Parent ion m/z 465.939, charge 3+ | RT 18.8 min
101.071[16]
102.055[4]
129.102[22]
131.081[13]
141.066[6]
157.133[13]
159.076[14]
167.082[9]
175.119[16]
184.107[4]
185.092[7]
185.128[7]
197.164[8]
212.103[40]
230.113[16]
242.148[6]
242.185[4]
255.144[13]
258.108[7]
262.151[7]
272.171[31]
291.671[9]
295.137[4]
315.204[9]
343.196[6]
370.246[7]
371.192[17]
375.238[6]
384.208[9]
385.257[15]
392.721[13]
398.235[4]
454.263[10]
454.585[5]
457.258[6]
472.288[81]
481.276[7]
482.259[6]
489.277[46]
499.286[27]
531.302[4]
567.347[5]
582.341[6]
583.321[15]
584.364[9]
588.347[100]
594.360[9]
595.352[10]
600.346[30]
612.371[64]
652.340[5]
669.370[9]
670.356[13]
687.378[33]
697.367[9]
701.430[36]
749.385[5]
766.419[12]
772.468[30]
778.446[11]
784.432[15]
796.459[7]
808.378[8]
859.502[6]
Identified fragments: 175.119 (y1); 272.171 (y2); 385.257 (y3); 472.288 (y4); 600.346 (y5); 687.378 (y6); 784.432 (y7); 392.721 (y7++); 242.185 (b2); 370.246 (b3); 499.286 (b4); 612.371 (b5); 796.459 (b7); 255.144 (y2-NH3); 582.341 (y5-H2O); 583.321 (y5-NH3); 291.671 (y5-H2O++); 669.370 (y6-H2O); 670.356 (y6-NH3); 766.419 (y7-H2O); 384.208 (y7-NH3++); 481.276 (b4-H2O); 482.259 (b4-NH3); 594.360 (b5-H2O); 595.352 (b5-NH3); 778.446 (b7-H2O); 167.082 (internal PS-H2O); 185.092 (internal PS); 242.148 (internal LQ); 258.108 (internal QE); 371.192 (internal LQE); 101.071 (imm Q); 102.055 (imm E)
Assignment: KLQELPSQSLPR
Assignment confidence: near certain
Mods: none | Calculated mass: 1394.7882 Da | Bond coverage: 10 of 11 | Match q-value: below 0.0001
Looks chimeric with: ASAIVNLSR/2 at m/z 465.77, with 159.076 (b2); 230.113 (b3); 262.151 (y2); 343.196 (b4); 375.238 (y3); 489.277 (y4); 588.347 (y5); 701.430 (y6); 772.468 (y7); 859.502 (y8)

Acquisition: Species: Akkermansia muciniphila ATCC BAA-835. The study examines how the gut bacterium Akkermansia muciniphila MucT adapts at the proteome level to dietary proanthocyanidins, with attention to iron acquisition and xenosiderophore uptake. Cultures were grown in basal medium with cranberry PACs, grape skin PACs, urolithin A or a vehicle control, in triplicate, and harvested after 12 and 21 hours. Recorded for this sample: strain: MucT (ATCC BAA-835); material: cells; medium: basal medium; treatment: vehicle control; time: 21 h. Proteins were digested with trypsin. Instrument: Orbitrap Exploris 480 (fragmentation by HCD).